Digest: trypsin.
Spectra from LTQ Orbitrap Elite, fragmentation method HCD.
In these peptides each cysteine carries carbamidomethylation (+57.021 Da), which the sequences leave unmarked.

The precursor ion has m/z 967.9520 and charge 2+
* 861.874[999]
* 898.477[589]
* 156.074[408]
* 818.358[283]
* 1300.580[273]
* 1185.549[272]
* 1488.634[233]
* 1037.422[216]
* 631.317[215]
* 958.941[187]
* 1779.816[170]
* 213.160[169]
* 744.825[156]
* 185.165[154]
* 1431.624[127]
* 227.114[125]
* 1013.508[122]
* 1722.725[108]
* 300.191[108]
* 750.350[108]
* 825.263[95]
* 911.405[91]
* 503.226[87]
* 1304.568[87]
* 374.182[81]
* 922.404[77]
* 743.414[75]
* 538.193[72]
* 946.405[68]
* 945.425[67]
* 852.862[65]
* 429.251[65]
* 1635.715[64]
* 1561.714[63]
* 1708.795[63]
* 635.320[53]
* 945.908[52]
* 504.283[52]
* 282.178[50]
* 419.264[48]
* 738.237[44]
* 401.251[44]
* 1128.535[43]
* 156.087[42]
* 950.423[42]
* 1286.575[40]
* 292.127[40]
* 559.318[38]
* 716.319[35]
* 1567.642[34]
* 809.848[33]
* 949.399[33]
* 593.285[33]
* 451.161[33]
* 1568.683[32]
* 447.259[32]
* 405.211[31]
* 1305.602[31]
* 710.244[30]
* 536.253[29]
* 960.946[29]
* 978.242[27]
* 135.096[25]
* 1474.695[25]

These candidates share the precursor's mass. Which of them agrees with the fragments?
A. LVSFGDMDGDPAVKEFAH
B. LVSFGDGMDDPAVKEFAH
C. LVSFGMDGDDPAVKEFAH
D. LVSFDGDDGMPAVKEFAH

Final answer: C, LVSFGMDGDDPAVKEFAH.

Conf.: secure
Peak annotations: 156.07 -> y1; 227.11 -> y2; 374.18 -> y3; 503.23 -> y4; 631.32 -> y5; 898.48 -> y8; 1013.51 -> y9; 1128.54 -> y10; 1185.55 -> y11; 593.29 -> y11²⁺; 1300.58 -> y12; 1431.62 -> y13; 716.32 -> y13²⁺; 1488.63 -> y14; 744.83 -> y14²⁺; 1635.72 -> y15; 818.36 -> y15²⁺; 1722.73 -> y16; 861.87 -> y16²⁺; 911.41 -> y17²⁺; 213.16 -> b2; 300.19 -> b3; 447.26 -> b4; 504.28 -> b5; 635.32 -> b6; 750.35 -> b7; 922.40 -> b9; 1037.42 -> b10; 1304.57 -> b13; 1561.71 -> b15; 1708.80 -> b16; 1779.82 -> b17; 809.85 -> y15-NH3²⁺; 852.86 -> y16-H2O²⁺; 282.18 -> b3-H2O; 429.25 -> b4-H2O; 1286.58 -> b13-H2O; 185.17 -> a2; 419.26 -> a4; 958.94 -> prec-H2O²⁺; 292.13 -> internal-SFG; 405.21 -> internal-KEF; 451.16 -> internal-FGMD